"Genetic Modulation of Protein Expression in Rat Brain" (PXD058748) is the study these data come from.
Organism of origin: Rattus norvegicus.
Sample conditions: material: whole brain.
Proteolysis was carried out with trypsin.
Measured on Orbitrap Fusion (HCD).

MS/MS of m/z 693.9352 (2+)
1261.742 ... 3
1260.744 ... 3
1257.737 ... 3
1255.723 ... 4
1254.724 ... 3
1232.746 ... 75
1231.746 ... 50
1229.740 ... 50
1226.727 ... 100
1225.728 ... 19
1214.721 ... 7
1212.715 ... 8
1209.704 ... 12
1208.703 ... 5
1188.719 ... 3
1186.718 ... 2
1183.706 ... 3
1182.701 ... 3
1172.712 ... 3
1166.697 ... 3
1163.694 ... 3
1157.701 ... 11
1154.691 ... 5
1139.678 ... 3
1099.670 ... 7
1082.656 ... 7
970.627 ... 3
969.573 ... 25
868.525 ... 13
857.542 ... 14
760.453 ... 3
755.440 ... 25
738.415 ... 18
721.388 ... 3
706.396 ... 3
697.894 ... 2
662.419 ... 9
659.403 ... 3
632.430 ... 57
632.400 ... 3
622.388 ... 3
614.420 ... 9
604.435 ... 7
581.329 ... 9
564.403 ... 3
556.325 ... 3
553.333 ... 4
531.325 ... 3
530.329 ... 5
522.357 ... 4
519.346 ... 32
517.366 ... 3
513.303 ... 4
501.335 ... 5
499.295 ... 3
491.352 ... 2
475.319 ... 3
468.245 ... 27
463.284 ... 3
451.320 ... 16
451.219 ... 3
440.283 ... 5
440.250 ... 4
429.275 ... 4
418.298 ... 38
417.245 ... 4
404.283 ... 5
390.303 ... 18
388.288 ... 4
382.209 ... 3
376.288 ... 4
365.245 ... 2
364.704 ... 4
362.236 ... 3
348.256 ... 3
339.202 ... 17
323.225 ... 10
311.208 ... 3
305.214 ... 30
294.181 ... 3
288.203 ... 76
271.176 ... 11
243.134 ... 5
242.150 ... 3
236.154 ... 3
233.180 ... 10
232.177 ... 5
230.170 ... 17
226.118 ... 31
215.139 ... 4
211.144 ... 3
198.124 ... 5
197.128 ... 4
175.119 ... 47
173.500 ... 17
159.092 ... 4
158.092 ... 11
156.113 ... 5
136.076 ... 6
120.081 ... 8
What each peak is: {"y1+": 175.119, "y2+": 288.203, "y3+": 417.245, "y4+": 530.329, "y6+": 755.440, "y7+": 868.525, "y8+": 969.573, "b1+": 418.298, "b2+": 519.346, "b3+": 632.430, "b5+": 857.542, "b6+": 970.627, "b7+": 1099.670, "y1-NH3+": 158.092, "y2-NH3+": 271.176, "y4-NH3+": 513.303, "y6-NH3+": 738.415, "b2-H2O+": 501.335, "b3-H2O+": 614.420, "a1+": 390.303, "a2+": 491.352, "a3+": 604.435, "internal-LPQ": 339.202, "internal-TLPQ": 440.250, "internal-PQLE": 468.245, "internal-PQLEI": 581.329, "cleaved tag": 305.214}
Putative peptide: [TMTpro]-LTLPQLEIR
Confidence: secure
Could also be: none
PTMs: a TMTpro tag on the N-terminus
Calculated monoisotopic mass: 1385.8567 Da
Precursor mass error: -0.6 ppm
Bonds covered: 7 of 8
Measured neutral mass: 1385.856 Da
Order not fixed by the main ion series: P4-Q5